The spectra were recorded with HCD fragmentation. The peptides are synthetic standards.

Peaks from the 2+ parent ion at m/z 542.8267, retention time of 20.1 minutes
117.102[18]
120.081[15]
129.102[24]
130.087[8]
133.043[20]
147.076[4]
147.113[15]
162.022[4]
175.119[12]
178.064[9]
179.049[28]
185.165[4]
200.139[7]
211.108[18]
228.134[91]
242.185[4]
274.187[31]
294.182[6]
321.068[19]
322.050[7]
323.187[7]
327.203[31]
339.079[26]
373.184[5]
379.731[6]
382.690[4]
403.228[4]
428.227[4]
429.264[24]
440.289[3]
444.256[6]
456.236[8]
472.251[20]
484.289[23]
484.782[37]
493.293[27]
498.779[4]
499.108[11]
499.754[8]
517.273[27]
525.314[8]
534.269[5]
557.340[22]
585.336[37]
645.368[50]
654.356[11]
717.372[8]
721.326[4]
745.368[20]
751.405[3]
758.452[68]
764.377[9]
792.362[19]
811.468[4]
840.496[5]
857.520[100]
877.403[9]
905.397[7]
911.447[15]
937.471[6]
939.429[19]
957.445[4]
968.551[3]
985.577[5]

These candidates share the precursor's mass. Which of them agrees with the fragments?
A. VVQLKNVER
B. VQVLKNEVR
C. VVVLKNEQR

B. Matched b and y ions: 11 for A, 16 for B and 3 for C.

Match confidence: 99%
Fragment matches: 175.119 (y1), 200.139 (a2), 211.108 (b2-NH3), 228.134 (b2), 242.185 (int LK), 274.187 (y2), 323.187 (y5++), 327.203 (b3), 379.731 (y6++), 403.228 (y3), 429.264 (y7++), 440.289 (b4), 484.289 (y8-H2O++), 484.782 (y8-NH3++), 493.293 (y8++), 517.273 (y4), 645.368 (y5), 758.452 (y6), 811.468 (b7), 840.496 (y7-NH3), 857.520 (y7), 968.551 (y8-NH3), 985.577 (y8)